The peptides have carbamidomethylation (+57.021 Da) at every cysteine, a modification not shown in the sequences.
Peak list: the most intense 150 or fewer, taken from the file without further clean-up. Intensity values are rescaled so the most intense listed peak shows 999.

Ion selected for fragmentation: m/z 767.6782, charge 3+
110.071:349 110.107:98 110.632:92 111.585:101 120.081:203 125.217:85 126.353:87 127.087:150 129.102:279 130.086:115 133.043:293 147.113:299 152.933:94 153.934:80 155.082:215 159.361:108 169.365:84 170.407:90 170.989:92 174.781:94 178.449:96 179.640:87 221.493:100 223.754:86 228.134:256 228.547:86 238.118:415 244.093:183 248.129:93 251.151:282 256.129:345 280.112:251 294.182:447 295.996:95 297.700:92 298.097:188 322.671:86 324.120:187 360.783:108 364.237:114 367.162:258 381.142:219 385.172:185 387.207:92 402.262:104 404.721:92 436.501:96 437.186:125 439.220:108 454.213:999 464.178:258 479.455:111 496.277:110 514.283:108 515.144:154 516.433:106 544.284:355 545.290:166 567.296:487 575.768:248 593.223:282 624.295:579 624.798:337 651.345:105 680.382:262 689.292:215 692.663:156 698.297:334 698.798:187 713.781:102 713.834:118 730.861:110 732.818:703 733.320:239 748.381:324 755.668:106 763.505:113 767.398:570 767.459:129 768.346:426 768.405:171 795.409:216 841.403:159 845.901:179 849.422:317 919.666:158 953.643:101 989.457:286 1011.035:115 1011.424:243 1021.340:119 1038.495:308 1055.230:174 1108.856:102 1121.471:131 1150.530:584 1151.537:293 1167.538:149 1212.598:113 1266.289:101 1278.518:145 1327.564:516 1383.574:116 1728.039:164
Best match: (-17.03)-QDPGTELLHCENEDLICFK, probability 99%
Formula: C98H149N25O35S2 | Error: +1.7 ppm | Matched intensity: 46% | Bond coverage: 14 of 18 | Neutral mass: 2300.013 Da
Annotated peaks: 110.071 (Imm-H), 120.081 (Imm-F), 127.087 (int(PG-CO)), 129.102 (y1-H2O), 130.086 (y1-NH3), 133.043 (Imm-C(cam)), 147.113 (y1), 155.082 (int(PG)), 238.118 (int(PGT-H2O)), 244.093 (int(EN)), 251.151 (int(LH)), 256.129 (int(PGT)), 294.182 (y2), 298.097 (int(HC)), 324.120 (b3), 364.237 (int(LLH)), 381.142 (b4), 385.172 (int(PGTE)), 387.207 (int(LIC)), 437.186 (y3-NH3), 454.213 (y3), 464.178 (b5-H2O), 567.296 (y4), 593.223 (b6-H2O), 680.382 (y5), 689.292 (b12 2+), 732.818 (y11 2+), 733.320 (y11 2+ iso1), 795.409 (y6), 845.901 (y13 2+), 989.457 (y16 2+), 1038.495 (y8), 1167.538 (y9), 1327.564 (y10)

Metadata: Sample species: Homo sapiens. Conditions of this sample: clinical group: histologically normal; time: adult; material: pancreas; extract: basic reversed-phase peptide fractionation; method: basic reversed-phase fractionation, LTQ Orbitrap Elite; fraction: 04. Digestion: trypsin. Fragmentation used: HCD.